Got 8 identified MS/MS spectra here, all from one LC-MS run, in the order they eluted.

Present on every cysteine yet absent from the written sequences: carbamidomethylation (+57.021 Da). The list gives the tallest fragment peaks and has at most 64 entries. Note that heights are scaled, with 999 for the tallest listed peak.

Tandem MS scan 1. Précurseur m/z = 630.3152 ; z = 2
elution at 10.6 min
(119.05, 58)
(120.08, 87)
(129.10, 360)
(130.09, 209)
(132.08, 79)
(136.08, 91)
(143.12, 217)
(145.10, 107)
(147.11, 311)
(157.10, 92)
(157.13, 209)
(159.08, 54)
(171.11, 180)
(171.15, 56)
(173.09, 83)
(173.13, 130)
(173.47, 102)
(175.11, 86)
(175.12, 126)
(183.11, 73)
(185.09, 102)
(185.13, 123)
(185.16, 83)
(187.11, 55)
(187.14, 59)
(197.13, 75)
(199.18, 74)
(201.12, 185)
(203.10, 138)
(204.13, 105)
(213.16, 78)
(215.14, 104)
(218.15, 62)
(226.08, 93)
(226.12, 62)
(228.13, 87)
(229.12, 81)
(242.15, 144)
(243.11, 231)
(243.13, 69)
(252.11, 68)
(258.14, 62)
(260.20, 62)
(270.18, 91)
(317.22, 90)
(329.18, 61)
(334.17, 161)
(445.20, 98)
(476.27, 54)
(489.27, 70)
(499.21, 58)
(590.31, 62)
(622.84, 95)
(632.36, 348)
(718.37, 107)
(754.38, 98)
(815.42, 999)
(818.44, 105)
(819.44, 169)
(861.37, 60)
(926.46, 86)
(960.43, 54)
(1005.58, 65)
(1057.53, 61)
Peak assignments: 147.11 -> y1, 260.20 -> y2, 317.22 -> y3, 489.27 -> y5, 590.31 -> y6, 718.37 -> y8, 815.42 -> y9, 1057.53 -> y11, 203.10 -> b2, 445.20 -> b4, 129.10 -> y1-H2O, 130.09 -> y1-NH3, 926.46 -> y10-NH3, 185.09 -> b2-H2O, 175.11 -> a2, 226.12 -> int. PGA, 499.21 -> int. PGATGD
Sequence: TTNQPGATGDGLK
Estimated confidence: 99%
Also possible: none close

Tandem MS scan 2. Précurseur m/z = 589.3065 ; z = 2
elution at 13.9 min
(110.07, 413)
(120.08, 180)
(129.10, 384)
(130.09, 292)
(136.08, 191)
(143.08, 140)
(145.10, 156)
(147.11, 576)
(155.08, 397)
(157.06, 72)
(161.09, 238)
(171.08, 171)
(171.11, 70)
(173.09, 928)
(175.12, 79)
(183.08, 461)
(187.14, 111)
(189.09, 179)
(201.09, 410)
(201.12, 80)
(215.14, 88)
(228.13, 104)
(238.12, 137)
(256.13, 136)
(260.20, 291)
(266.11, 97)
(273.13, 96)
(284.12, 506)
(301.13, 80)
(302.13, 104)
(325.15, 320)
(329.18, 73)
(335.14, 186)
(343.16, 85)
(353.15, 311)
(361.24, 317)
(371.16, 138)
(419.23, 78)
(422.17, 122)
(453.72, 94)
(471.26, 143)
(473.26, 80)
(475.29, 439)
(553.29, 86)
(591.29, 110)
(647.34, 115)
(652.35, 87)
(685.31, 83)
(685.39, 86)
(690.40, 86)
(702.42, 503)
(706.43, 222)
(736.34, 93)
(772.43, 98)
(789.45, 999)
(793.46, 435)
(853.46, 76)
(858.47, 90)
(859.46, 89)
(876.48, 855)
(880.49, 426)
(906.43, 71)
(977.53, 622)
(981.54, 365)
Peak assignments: 147.11 -> y1, 260.20 -> y2, 361.24 -> y3, 475.29 -> y4, 702.42 -> y6, 789.45 -> y7, 876.48 -> y8, 977.53 -> y9, 201.09 -> b2, 302.13 -> b3, 129.10 -> y1-H2O, 130.09 -> y1-NH3, 685.39 -> y6-NH3, 772.43 -> y7-NH3, 858.47 -> y8-H2O, 859.46 -> y8-NH3, 183.08 -> b2-H2O, 284.12 -> b3-H2O, 371.16 -> b4-H2O, 685.31 -> b7-H2O, 173.09 -> a2, 161.09 -> int. TS-CO, 171.08 -> int. TS-H2O, 187.14 -> int. TL-CO, 189.09 -> int. TS, 215.14 -> int. TL, 228.13 -> int. NL, 329.18 -> int. LNT
Sequence: EATSSNLNTLK
Estimated confidence: 99%
Also possible: none close

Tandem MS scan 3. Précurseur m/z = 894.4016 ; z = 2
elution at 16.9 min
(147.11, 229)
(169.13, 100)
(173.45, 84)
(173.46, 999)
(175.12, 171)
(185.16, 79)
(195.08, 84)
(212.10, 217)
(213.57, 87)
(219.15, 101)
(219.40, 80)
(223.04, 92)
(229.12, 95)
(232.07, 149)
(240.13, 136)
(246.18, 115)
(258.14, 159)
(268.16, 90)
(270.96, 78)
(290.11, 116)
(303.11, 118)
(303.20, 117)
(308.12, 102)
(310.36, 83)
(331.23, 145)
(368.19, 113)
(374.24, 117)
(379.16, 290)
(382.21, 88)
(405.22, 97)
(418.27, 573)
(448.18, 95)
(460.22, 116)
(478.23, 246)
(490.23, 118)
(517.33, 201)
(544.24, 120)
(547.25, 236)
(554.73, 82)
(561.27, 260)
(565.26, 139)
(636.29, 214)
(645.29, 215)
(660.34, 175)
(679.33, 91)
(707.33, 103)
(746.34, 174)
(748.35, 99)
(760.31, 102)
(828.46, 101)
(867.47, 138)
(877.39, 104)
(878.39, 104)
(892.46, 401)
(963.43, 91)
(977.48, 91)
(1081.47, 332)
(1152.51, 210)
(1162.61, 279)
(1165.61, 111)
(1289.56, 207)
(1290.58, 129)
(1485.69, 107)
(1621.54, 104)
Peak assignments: 147.11 -> y1, 746.34 -> y8, 877.39 -> y9, 1081.47 -> y11, 1152.51 -> y12, 1289.56 -> y13, 645.29 -> y13++, 1485.69 -> y15, 232.07 -> b2, 303.11 -> b3, 636.29 -> b6, 707.33 -> b7, 258.14 -> y2-H2O, 679.33 -> a7, 268.16 -> int. APV, 405.22 -> int. APVH, 878.39 -> y9 isotope
Sequence: ACAPVHAGFMGGGGNQEK
Estimated confidence: 90%
Also possible: none close

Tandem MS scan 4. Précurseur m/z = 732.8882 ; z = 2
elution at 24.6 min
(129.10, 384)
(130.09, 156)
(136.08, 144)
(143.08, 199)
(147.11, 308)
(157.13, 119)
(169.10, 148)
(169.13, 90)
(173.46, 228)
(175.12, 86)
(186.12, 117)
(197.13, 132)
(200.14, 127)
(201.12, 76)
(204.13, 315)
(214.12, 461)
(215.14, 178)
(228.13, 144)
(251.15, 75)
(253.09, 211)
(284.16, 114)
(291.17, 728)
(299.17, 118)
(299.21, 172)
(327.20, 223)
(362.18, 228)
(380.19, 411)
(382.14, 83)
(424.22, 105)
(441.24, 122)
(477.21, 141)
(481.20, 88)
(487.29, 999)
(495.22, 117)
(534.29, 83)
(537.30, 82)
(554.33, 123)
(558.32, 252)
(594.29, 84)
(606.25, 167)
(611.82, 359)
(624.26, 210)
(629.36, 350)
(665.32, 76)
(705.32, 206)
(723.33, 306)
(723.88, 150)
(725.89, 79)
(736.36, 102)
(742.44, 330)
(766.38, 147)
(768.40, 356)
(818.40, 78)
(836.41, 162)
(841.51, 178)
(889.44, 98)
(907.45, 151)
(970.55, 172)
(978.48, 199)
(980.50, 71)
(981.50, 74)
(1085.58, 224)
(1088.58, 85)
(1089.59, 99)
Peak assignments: 147.11 -> y1, 204.13 -> y2, 291.17 -> y3, 487.29 -> y5, 558.32 -> y6, 629.36 -> y7, 742.44 -> y8, 841.51 -> y9, 970.55 -> y10, 1085.58 -> y11, 611.82 -> y12++, 380.19 -> b3, 495.22 -> b4, 624.26 -> b5, 723.33 -> b6, 836.41 -> b7, 907.45 -> b8, 978.48 -> b9, 129.10 -> y1-H2O, 130.09 -> y1-NH3, 186.12 -> y2-H2O, 534.29 -> y11-H2O++, 362.18 -> b3-H2O, 477.21 -> b4-H2O, 606.25 -> b5-H2O, 705.32 -> b6-H2O, 818.40 -> b7-H2O, 889.44 -> b8-H2O, 215.14 -> a2, 723.88 -> p-H2O++, 143.08 -> int. AA, 169.10 -> int. AP, 169.13 -> int. PV-CO, 197.13 -> int. PV, 251.15 -> int. LH, 253.09 -> int. HD, 284.16 -> int. PVS, 382.14 -> int. HDE, 481.20 -> int. HDEV
Sequence: ELHDEVIAAPVSGK
Estimated confidence: 99%
Also possible: none close

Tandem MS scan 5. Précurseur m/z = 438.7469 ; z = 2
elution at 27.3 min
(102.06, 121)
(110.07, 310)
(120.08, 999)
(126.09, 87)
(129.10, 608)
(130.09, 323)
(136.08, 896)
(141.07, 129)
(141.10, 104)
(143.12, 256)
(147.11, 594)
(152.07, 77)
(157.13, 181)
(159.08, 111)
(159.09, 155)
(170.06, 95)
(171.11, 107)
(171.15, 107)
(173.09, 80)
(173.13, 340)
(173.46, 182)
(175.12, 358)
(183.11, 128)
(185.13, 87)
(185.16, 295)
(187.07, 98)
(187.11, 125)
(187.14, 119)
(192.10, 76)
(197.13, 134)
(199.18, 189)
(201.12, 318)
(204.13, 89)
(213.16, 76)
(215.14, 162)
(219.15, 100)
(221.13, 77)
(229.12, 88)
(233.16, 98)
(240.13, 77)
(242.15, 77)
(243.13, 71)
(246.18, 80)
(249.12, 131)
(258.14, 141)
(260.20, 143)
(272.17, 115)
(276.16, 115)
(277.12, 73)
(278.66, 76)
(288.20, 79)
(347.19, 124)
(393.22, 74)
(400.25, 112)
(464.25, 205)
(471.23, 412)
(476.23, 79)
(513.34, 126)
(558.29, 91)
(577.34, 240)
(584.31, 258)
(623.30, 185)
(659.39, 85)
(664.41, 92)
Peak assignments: 147.11 -> y1, 246.18 -> y2, 393.22 -> y3, 464.25 -> y4, 577.34 -> y5, 187.07 -> b2, 129.10 -> y1-H2O, 130.09 -> y1-NH3, 400.25 -> y4-CH4SO, 513.34 -> y5-CH4SO, 159.08 -> a2
Sequence: ADILAM[Oxidation]VK
Estimated confidence: 90%
Also possible: none close

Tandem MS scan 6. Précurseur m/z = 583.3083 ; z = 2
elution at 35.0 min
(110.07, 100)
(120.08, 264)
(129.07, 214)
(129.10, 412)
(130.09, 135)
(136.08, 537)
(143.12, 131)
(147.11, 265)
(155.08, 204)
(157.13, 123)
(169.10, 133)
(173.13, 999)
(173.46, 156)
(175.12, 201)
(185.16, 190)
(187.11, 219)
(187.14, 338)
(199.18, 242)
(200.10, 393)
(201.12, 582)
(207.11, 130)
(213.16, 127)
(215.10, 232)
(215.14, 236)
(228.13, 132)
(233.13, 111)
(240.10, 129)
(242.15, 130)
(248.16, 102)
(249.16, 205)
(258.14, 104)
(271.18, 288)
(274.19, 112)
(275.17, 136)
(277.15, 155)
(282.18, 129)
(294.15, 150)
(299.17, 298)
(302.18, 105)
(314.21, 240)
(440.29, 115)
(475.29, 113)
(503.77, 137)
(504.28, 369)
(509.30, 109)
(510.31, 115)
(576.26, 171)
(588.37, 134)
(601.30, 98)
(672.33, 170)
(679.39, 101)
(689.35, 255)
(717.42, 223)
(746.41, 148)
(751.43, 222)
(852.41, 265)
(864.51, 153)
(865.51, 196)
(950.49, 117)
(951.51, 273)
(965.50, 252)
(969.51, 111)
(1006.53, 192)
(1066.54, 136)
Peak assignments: 147.11 -> y1, 275.17 -> y2, 576.26 -> y5, 689.35 -> y6, 852.41 -> y7, 965.50 -> y8, 201.12 -> b2, 314.21 -> b3, 129.10 -> y1-H2O, 130.09 -> y1-NH3, 258.14 -> y2-NH3, 173.13 -> a2, 136.08 -> Y immonium
Sequence: SILYIADDQK
Estimated confidence: 99%
Also possible: none close

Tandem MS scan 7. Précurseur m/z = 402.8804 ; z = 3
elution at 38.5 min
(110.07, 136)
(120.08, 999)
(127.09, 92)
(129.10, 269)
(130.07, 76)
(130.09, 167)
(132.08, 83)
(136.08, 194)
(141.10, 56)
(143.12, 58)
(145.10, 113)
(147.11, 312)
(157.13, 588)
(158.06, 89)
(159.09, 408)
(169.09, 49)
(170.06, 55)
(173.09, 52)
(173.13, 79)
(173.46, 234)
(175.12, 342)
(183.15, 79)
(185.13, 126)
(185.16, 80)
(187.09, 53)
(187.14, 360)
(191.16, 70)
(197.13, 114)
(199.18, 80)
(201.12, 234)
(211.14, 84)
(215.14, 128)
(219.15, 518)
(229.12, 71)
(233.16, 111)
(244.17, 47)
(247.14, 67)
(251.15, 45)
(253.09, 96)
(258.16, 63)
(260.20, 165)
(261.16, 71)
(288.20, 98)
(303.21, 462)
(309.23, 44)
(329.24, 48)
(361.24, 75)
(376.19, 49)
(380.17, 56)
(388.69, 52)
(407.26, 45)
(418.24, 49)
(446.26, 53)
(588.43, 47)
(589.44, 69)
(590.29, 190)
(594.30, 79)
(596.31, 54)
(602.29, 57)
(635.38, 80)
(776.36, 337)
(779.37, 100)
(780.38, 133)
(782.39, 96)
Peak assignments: 175.12 -> y1, 303.21 -> y2, 418.24 -> y3, 590.29 -> y5, 776.36 -> y6, 388.69 -> y6++, 185.13 -> b2, 380.17 -> y6-NH3++, 157.13 -> a2, 120.08 -> F immonium, 159.09 -> W immonium
Sequence: ALFVWGDDKR
Estimated confidence: 99%
Also possible: none close

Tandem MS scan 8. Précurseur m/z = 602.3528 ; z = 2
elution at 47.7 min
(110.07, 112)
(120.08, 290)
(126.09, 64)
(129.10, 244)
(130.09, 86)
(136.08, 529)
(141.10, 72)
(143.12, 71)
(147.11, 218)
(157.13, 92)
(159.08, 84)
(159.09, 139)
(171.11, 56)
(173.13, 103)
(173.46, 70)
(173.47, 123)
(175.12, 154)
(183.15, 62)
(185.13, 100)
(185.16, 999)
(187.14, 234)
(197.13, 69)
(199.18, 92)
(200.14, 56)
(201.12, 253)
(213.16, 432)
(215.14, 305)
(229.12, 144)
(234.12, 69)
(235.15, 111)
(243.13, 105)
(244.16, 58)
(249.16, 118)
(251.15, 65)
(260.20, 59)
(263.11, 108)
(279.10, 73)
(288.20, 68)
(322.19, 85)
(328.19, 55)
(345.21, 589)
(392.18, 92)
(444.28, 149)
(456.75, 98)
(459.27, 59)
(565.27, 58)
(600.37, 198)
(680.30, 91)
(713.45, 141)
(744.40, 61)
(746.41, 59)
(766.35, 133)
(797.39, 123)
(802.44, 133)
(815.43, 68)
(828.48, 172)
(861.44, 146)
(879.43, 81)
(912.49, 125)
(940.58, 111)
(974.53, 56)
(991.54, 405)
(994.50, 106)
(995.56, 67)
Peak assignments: 147.11 -> y1, 345.21 -> y3, 444.28 -> y4, 600.37 -> y6, 713.45 -> y7, 828.48 -> y8, 991.54 -> y9, 213.16 -> b2, 129.10 -> y1-H2O, 130.09 -> y1-NH3, 328.19 -> y3-NH3, 974.53 -> y9-NH3, 185.16 -> a2, 143.12 -> int. LG-CO, 171.11 -> int. LG, 197.13 -> int. VP, 201.12 -> int. DL-CO, 229.12 -> int. DL, 279.10 -> int. YD, 392.18 -> int. LYD, 136.08 -> Y immonium
Sequence: VLYDLGVVPTK
Estimated confidence: 99%
Also possible: none close

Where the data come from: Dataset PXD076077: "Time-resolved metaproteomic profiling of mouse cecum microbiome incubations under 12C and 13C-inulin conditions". Proteolysis: trypsin. The mass spectrometer used was Orbitrap Fusion, with HCD as the fragmentation method.